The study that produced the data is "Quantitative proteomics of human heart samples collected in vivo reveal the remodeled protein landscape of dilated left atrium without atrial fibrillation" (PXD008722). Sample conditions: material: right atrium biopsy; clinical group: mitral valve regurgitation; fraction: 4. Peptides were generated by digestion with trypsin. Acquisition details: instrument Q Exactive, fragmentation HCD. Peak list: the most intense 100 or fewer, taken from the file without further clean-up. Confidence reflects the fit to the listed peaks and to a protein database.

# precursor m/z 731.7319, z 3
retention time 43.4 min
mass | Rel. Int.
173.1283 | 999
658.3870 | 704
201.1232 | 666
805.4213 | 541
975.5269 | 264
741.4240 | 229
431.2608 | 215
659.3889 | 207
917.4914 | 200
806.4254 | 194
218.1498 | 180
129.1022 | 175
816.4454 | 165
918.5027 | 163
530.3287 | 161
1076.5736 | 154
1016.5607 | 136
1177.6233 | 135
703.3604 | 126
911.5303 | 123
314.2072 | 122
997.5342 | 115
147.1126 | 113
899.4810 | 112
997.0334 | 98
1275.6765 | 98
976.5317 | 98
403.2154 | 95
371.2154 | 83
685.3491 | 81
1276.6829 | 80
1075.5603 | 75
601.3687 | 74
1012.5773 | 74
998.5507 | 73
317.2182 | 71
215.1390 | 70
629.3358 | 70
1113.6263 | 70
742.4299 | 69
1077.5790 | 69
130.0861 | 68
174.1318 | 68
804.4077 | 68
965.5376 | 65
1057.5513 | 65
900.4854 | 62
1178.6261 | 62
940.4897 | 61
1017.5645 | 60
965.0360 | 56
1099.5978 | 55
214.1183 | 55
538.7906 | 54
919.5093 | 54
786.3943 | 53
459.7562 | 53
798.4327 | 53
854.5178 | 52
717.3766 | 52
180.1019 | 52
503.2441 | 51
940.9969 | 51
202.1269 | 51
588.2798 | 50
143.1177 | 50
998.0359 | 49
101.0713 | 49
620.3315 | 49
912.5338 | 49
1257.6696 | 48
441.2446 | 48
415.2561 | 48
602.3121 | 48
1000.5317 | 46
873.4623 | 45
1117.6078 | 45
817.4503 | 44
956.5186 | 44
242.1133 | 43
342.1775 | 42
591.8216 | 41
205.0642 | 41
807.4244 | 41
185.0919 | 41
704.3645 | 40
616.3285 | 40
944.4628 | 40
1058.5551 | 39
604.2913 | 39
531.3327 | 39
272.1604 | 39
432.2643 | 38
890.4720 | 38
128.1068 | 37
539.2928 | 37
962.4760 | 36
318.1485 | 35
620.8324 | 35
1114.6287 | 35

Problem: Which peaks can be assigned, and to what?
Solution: [(147.1126, "y(1) +K"), (218.1498, "y(2) +A"), (317.2182, "y(3) +V"), (431.2608, "y(4) +N"), (530.3287, "y(5) +V"), (601.3687, "y(6) +A"), (658.3870, "y(7) +G"), (805.4213, "y(8) +M[Oxidation]"), (403.2154, "y(8)^2"), (459.7562, "y(9)^2 +L"), (975.5269, "y(10) +G"), (1076.5736, "y(11) +T"), (538.7906, "y(11)^2"), (1177.6233, "y(12) +T"), (940.4897, "y(19)^2"), (997.0334, "y(20)^2 +L"), (201.1232, "b(2) +TV"), (314.2072, "b(3) +L"), (415.2561, "b(4) +T"), (816.4454, "b(8)"), (917.4914, "b(9) +T"), (1016.5607, "b(10) +V"), (1117.6078, "b(11) +T"), (1275.6765, "b(13) +TG"), (129.1022, "y(1)-H2O"), (130.0861, "y(1)-NH3"), (741.4240, "y(8)-CH4SO"), (371.2154, "y(8)-CH4SO^2"), (911.5303, "y(10)-CH4SO"), (1012.5773, "y(11)-CH4SO"), (1113.6263, "y(12)-CH4SO"), (965.0360, "y(20)-CH4SO^2"), (798.4327, "b(8)-H2O"), (899.4810, "b(9)-H2O"), (998.5507, "b(10)-H2O"), (1099.5978, "b(11)-H2O"), (1257.6696, "b(13)-H2O"), (629.3358, "b(13)-H2O^2"), (173.1283, "a(2)"), (205.0642, "int. M[Oxidation]G"), (214.1183, "int. VN"), (215.1390, "int. LT"), (272.1604, "int. LTG"), (318.1485, "int. GLM[Oxidation]"), (342.1775, "int. GAVN"), (174.1318, "a(2) isotope"), (202.1269, "b(2) isotope"), (432.2643, "y(4) isotope"), (531.3327, "y(5) isotope"), (539.2928, "y(11)^2 isotope"), (659.3889, "y(7) isotope"), (742.4299, "y(8)-CH4SO isotope"), (806.4254, "y(8) isotope"), (807.4244, "y(8) 2nd isotope"), (817.4503, "b(8) isotope"), (900.4854, "b(9)-H2O isotope"), (912.5338, "y(10)-CH4SO isotope"), (918.5027, "b(9) isotope"), (919.5093, "b(9) 2nd isotope"), (940.9969, "y(19)^2 isotope"), (965.5376, "y(20)-CH4SO^2 isotope"), (976.5317, "y(10) isotope"), (997.5342, "y(20)^2 isotope"), (998.0359, "y(20)^2 2nd isotope"), (1017.5645, "b(10) isotope"), (1077.5790, "y(11) isotope"), (1114.6287, "y(12)-CH4SO isotope"), (1178.6261, "y(12) isotope"), (1276.6829, "b(13) isotope")]

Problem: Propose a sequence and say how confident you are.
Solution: TVLTGTKDTVTTGLM[Oxidation]GAVNVAK 99%

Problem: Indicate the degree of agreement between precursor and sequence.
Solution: Theoretical m/z = 731.7314, thus error = +0.7 ppm.

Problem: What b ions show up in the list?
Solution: b2, b3, b4, b8, b9, b10, b11 and b13.

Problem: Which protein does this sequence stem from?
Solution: Perilipin-4 (PLIN4, Q96Q06), residues 691 to 712.

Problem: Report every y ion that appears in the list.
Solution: y1, y2, y3, y4, y5, y6, y7, y8, y9, y10, y11, y12, y19 and y20.